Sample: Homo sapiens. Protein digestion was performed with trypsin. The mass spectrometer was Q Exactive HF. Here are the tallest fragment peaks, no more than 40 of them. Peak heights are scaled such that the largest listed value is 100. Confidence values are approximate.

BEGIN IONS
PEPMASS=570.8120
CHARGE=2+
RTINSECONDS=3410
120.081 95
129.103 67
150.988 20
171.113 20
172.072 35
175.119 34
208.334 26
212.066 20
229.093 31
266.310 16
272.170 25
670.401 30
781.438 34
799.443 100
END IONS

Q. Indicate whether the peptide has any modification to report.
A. Negative.

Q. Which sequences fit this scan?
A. NGGLEVWLPR
Certainty: confident, 99%
Other possibilities: none found

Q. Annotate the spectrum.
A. {"int(GL)": 171.113, "b2": 172.072, "y1": 175.119, "b3-NH3": 212.066, "b3": 229.093, "y2": 272.170, "y5": 670.401, "y6-H2O": 781.438, "y6": 799.443}

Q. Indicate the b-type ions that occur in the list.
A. b2 and b3.